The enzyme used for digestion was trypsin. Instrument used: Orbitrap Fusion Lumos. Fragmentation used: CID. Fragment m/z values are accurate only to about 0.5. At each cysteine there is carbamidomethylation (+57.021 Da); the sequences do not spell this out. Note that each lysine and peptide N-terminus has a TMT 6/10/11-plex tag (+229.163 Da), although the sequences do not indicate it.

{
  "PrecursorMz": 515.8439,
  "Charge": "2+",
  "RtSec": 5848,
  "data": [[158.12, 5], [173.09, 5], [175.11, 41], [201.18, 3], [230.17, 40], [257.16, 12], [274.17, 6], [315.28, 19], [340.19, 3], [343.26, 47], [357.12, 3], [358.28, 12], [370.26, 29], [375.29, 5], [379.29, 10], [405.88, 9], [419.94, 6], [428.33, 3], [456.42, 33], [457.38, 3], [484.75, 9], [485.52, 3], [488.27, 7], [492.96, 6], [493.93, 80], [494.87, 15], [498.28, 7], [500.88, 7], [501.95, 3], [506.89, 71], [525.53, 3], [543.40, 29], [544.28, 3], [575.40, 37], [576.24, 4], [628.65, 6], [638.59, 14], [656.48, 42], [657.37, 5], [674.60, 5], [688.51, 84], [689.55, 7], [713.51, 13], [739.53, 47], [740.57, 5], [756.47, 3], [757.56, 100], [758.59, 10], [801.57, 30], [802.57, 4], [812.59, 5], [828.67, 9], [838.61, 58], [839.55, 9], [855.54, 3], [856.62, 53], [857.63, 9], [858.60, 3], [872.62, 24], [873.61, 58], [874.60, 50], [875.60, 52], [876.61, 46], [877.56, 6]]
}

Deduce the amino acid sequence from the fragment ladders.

Precursor neutral mass is 1029.673 Da (m/z 515.8439, charge state 2+).

y ions in order from the C-terminus, measured from water plus a proton (19.018):
y1 175.11: +156.09 = R
y2 274.17: +99.06 = V
y3 375.29: +101.12 = T
y4 488.27: +112.98 = L/I
y5 575.40: +87.13 = S
y6 688.51: +113.11 = L/I
From the final y ion to the whole peptide (MH+): 342.17 = L/I with the terminal +229.16

Start at 1.007 (a proton) and follow the b series from the N-terminus:
b1 343.26: +342.25 = L/I with the terminal +229.16
b2 456.42: +113.16 = L/I
b3 543.40: +86.98 = S
b4 656.48: +113.08 = L/I
b5 757.56: +101.08 = T
b6 856.62: +99.06 = V
Step from the last b ion to MH+ less water: 156.05 = R

It matches LLSITVR, which is 1029.675 Da by calculation. The masses do not tell L from I, so that choice is not read from the ladders.

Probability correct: 0.99
Identified fragments: 175.11 = y1, 274.17 = y2, 375.29 = y3, 488.27 = y4, 575.40 = y5, 688.51 = y6, 343.26 = b1, 456.42 = b2, 543.40 = b3, 656.48 = b4, 757.56 = b5, 856.62 = b6, 158.12 = y1-NH3, 257.16 = y2-NH3, 358.28 = y3-NH3, 525.53 = b3-H2O, 638.59 = b4-H2O, 739.53 = b5-H2O, 838.61 = b6-H2O, 315.28 = a1, 428.33 = a2, 828.67 = a6, 506.89 = parent-H2O(2+), 457.38 = b2+i, 544.28 = b3+i, 576.24 = y5+i, 657.37 = b4+i, 689.55 = y6+i, 740.57 = b5-H2O+i, 758.59 = b5+i, 839.55 = b6-H2O+i, 857.63 = b6+i